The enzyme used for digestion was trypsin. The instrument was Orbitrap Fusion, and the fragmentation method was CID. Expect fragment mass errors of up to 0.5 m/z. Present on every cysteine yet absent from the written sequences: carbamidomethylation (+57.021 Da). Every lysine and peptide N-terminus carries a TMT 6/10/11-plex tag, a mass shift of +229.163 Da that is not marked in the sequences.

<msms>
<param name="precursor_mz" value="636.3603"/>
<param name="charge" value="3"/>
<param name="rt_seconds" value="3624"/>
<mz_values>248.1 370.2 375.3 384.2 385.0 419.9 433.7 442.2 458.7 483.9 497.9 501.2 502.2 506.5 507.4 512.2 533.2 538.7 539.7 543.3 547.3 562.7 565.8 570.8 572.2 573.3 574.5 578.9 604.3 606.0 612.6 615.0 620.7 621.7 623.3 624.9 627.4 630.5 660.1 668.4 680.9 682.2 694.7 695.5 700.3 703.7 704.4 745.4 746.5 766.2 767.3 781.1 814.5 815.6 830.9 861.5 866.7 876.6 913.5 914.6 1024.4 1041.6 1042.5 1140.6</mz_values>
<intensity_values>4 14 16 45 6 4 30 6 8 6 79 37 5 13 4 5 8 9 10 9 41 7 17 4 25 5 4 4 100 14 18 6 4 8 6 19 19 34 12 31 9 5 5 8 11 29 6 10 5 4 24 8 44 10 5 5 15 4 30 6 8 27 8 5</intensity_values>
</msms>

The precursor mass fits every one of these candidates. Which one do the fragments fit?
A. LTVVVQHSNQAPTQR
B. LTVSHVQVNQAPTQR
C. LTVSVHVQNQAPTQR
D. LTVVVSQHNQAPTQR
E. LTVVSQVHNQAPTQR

The answer is LTVSHVQVNQAPTQR, option B. Matched b and y ion counts: 10 for A, 19 for B, 13 for C, 10 for D and 10 for E.

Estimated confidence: near certain, 99%
Annotation:
384.2,b5²⁺
433.7,b6²⁺
497.9,b7²⁺
501.2,y4
502.2,y4 M+1
538.7,b8-H2O²⁺ or b8-NH3²⁺
543.3,b3
547.3,b8²⁺
570.8,y10²⁺
572.2,y5
573.3,y5 M+1
604.3,b9²⁺
668.4,b10²⁺
700.3,y6
703.7,b11²⁺
767.3,b5
814.5,y7
815.6,y7 M+1
866.7,b6 or b14²⁺
913.5,y8
914.6,y8 M+1
1041.6,y9
1042.5,y9 M+1
1140.6,y10